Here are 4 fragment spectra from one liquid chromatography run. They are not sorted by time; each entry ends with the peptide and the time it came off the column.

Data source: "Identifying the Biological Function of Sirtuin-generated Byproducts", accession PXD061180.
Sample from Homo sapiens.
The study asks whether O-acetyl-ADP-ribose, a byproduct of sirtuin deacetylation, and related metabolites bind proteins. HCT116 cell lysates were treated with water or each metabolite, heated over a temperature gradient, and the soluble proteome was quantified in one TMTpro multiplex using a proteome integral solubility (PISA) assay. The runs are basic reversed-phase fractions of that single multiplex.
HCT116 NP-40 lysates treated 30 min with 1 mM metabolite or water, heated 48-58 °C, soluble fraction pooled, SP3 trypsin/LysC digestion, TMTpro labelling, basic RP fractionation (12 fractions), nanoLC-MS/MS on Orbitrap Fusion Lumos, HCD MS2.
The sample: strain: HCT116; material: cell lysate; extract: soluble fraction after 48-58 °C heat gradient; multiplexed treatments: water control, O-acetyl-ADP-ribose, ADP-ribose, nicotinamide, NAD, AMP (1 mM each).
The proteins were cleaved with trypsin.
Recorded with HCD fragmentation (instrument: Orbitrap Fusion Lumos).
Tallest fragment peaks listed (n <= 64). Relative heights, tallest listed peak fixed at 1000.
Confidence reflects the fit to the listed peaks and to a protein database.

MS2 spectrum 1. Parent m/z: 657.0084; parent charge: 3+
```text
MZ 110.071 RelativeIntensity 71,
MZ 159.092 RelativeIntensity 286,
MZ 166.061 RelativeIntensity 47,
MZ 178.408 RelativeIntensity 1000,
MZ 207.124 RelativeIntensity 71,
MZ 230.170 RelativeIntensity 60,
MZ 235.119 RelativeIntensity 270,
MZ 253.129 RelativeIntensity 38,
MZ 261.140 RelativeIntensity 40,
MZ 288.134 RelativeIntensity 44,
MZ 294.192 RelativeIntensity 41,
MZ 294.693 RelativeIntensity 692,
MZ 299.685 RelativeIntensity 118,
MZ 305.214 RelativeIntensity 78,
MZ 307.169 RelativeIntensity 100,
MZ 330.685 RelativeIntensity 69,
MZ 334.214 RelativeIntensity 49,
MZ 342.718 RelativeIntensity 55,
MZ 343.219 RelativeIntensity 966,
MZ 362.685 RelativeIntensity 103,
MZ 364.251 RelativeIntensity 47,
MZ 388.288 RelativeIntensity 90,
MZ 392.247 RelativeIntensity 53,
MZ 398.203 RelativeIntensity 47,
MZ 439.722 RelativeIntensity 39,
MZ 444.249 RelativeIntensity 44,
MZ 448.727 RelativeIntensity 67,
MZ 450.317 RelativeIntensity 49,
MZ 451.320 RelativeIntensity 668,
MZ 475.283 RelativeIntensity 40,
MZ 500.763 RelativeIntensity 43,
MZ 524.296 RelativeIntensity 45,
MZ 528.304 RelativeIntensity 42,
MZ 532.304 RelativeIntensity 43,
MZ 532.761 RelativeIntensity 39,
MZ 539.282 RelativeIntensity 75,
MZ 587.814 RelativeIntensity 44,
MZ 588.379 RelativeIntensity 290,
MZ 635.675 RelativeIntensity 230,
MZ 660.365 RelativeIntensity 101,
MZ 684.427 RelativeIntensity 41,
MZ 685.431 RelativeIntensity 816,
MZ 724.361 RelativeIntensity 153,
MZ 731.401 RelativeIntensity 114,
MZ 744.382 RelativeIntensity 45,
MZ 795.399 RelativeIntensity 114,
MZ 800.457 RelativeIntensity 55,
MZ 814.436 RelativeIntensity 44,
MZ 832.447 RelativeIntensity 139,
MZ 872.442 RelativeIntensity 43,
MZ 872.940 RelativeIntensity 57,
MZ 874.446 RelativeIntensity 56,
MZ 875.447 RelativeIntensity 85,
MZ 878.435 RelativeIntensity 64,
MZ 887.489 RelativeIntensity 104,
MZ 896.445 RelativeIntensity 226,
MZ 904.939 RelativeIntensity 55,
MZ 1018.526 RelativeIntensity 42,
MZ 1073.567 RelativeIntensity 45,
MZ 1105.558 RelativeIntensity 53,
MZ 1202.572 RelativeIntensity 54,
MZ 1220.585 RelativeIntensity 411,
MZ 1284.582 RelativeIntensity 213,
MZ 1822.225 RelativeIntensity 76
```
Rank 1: [+304.2071]-SM[+15.9949]GQATWSDPHK[+304.2071] [near certain, 99%]
What each peak is:
m/z 110.071: Imm-H
m/z 159.092: Imm-W
m/z 207.124: internal-PH-CO
m/z 235.119: internal-PH
m/z 288.134: internal-TW
m/z 294.693: y2++
m/z 305.214: intact tag
m/z 343.219: y3++
m/z 364.251: a1
m/z 392.247: b1
m/z 444.249: y5++
m/z 451.320: y1
m/z 475.283: b2-CH4SO
m/z 532.304: b3-CH4SO
m/z 539.282: b2
m/z 587.814: y7++
m/z 588.379: y2
m/z 635.675: precursor-CH4SO+++
m/z 660.365: b4-CH4SO
m/z 685.431: y3
m/z 724.361: b4
m/z 731.401: b5-CH4SO
m/z 795.399: b5
m/z 800.457: y4
m/z 832.447: b6-CH4SO
m/z 878.435: b6-H2O
m/z 887.489: y5
m/z 896.445: b6
m/z 1018.526: b7-CH4SO
m/z 1073.567: y6
m/z 1105.558: b8-CH4SO
m/z 1220.585: b9-CH4SO
m/z 1284.582: b9
Elution time: 12.1 minutes

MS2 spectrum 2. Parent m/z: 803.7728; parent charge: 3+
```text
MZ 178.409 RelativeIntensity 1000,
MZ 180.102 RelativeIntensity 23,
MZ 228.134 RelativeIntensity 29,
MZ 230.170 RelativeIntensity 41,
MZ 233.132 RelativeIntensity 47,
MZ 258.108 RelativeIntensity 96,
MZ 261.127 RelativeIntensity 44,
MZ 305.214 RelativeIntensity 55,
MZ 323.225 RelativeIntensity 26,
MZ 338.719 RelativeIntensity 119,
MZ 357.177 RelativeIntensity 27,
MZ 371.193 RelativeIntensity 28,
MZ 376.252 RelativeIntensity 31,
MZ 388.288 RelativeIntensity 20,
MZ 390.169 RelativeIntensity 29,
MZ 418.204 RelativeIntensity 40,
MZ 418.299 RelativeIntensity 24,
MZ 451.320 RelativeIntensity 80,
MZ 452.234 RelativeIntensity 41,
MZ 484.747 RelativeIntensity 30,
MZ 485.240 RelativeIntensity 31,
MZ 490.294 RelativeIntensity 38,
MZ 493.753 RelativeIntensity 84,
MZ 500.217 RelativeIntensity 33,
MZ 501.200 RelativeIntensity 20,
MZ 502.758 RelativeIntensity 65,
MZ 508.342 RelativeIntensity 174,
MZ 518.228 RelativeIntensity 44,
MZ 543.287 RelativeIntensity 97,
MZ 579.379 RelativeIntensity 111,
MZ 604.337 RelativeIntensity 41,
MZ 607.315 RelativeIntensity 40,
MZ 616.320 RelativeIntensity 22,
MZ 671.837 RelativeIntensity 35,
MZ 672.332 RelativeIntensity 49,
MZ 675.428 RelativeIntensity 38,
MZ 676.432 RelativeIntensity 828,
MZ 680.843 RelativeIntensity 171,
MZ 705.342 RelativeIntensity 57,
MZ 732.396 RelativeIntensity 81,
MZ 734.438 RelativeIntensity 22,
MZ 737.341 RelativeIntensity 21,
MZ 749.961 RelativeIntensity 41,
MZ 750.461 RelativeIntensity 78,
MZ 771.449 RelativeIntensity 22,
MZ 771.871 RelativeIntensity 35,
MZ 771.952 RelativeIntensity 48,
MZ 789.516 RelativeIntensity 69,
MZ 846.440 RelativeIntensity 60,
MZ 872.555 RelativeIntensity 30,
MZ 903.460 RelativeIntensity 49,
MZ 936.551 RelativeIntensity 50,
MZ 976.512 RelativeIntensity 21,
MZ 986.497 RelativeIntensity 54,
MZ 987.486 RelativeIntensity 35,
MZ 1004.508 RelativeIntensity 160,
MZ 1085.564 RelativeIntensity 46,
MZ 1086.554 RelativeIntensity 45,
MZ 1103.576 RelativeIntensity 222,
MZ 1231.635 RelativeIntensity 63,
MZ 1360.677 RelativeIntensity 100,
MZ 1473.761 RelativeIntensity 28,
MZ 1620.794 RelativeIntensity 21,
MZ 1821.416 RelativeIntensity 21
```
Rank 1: [+304.2071]-ANGGQNGTVQEIM[+15.9949]IPAGK[+304.2071] [near certain, 99%]
What each peak is:
m/z 228.134: internal-VQ
m/z 233.132: internal-IM[+15.9949]-CO
m/z 258.108: internal-QE
m/z 261.127: internal-IM[+15.9949]
m/z 305.214: intact tag
m/z 338.719: y4++
m/z 357.177: internal-VQE
m/z 371.193: internal-QEI
m/z 376.252: b1
m/z 390.169: internal-EIM[+15.9949]
m/z 451.320: y1
m/z 490.294: b2
m/z 508.342: y2
m/z 518.228: internal-QEIM[+15.9949]
m/z 579.379: y3
m/z 604.337: b4
m/z 676.432: y4
m/z 732.396: b5
m/z 789.516: y5
m/z 846.440: b6
m/z 872.555: y6-CH4SO
m/z 903.460: b7
m/z 936.551: y6
m/z 976.512: a8
m/z 986.497: b8-H2O
m/z 987.486: b8-NH3
m/z 1004.508: b8
m/z 1085.564: b9-H2O
m/z 1086.554: b9-NH3
m/z 1103.576: b9
m/z 1231.635: b10
m/z 1360.677: b11
m/z 1473.761: b12
m/z 1620.794: b13
Elution time: 37.4 minutes

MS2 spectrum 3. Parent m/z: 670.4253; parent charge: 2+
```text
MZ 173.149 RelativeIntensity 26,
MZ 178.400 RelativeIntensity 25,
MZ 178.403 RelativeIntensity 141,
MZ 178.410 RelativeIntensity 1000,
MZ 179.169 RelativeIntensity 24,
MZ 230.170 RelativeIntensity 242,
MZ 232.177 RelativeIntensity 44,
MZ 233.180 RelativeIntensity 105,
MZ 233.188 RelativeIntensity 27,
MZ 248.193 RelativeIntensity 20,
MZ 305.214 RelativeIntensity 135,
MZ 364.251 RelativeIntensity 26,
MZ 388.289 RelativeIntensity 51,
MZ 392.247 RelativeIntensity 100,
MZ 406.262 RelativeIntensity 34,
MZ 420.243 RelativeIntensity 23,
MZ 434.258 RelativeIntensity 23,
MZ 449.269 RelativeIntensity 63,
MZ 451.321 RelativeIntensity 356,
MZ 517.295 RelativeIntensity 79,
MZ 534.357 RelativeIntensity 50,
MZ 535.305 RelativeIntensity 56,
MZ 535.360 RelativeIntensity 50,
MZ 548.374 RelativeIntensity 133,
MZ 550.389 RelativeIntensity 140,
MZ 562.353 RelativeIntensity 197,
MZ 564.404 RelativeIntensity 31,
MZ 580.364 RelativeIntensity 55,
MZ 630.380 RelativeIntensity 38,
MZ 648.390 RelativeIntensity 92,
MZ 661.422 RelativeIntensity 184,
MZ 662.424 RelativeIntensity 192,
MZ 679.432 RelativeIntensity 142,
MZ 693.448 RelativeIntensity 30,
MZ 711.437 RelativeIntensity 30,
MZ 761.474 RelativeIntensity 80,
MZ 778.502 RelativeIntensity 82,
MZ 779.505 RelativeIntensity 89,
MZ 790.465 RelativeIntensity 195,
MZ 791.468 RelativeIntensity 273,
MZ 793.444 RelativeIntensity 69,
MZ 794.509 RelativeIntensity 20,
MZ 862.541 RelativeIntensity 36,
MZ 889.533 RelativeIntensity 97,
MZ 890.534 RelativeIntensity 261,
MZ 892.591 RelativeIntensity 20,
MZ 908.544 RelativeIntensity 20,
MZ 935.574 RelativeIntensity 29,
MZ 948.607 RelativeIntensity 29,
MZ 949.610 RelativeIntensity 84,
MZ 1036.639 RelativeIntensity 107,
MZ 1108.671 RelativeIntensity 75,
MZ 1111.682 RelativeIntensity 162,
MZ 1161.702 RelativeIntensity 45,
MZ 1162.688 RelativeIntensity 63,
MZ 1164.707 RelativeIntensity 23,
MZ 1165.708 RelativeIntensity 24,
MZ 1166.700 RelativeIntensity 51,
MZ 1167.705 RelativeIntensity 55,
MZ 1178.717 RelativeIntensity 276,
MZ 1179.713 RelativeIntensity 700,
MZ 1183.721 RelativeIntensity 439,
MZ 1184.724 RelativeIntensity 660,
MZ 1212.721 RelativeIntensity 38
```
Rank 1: [+304.2071]-SGLVEVK[+304.2071] [near certain, 99%]
What each peak is:
m/z 305.214: intact tag
m/z 364.251: a1
m/z 392.247: b1
m/z 449.269: b2
m/z 451.321: y1
m/z 534.357: a3
m/z 550.389: y2
m/z 562.353: b3
m/z 661.422: b4
m/z 679.432: y3
m/z 761.474: y4-NH3
m/z 778.502: y4
m/z 790.465: b5
m/z 889.533: b6
m/z 948.607: y6
Elution time: 26.6 minutes

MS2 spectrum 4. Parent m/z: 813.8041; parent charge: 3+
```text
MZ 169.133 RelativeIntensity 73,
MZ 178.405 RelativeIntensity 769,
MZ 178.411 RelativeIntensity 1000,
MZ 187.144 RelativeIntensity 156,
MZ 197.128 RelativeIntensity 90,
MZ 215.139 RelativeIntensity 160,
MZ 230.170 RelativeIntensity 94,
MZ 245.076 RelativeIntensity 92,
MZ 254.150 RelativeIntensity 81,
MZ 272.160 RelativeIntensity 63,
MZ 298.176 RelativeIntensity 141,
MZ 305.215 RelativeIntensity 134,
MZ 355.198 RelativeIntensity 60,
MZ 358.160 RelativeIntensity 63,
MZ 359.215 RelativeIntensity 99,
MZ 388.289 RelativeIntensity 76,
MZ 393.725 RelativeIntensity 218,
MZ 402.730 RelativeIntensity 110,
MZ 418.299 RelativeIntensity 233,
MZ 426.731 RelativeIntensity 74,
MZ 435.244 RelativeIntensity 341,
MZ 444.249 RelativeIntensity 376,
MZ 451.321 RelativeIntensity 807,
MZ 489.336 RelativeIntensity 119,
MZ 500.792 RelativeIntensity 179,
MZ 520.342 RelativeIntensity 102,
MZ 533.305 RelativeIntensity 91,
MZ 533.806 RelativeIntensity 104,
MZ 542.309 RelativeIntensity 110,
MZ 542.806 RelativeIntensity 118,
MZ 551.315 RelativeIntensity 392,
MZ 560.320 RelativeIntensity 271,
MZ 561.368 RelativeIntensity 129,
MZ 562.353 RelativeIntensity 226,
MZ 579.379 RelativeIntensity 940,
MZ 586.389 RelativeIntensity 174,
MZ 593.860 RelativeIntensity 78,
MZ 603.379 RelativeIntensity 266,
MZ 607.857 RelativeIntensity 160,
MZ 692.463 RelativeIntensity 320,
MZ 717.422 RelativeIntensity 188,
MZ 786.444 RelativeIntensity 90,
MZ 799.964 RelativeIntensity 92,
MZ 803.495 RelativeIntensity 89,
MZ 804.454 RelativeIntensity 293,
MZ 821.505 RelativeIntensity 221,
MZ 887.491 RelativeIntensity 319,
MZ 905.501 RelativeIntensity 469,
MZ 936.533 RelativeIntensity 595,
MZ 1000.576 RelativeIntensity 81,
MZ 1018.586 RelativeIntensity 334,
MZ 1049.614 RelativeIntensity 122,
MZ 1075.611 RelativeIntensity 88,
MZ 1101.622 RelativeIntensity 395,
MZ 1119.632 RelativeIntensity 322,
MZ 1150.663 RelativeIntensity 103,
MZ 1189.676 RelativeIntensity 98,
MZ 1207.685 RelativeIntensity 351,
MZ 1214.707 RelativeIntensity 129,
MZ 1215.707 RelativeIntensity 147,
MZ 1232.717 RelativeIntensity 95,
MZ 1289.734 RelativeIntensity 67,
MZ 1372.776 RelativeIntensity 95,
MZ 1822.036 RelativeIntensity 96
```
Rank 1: [+304.2071]-LANNSTLTIGTIDEIQK[+304.2071] [near certain, 99%]
What each peak is:
m/z 187.144: internal-TL-CO
m/z 197.128: internal-TL-H2O
m/z 215.139: internal-TL
m/z 245.076: internal-DE
m/z 254.150: internal-TIG-H2O
m/z 272.160: internal-TIG
m/z 305.215: intact tag
m/z 358.160: internal-IDE
m/z 418.299: b1
m/z 451.321: y1
m/z 489.336: b2
m/z 561.368: y2-H2O
m/z 562.353: y2-NH3
m/z 579.379: y2
m/z 603.379: b3
m/z 692.463: y3
m/z 717.422: b4
m/z 786.444: b5-H2O
m/z 803.495: y4-H2O
m/z 804.454: b5
m/z 821.505: y4
m/z 887.491: b6-H2O
m/z 905.501: b6
m/z 936.533: y5
m/z 1000.576: b7-H2O
m/z 1018.586: b7
m/z 1049.614: y6
m/z 1101.622: b8-H2O
m/z 1119.632: b8
m/z 1150.663: y7
m/z 1189.676: y8-H2O
m/z 1207.685: y8
m/z 1214.707: b9-H2O
m/z 1215.707: b9-H2O 13C
m/z 1232.717: b9
m/z 1289.734: b10
m/z 1372.776: b11-H2O
Elution time: 74.1 minutes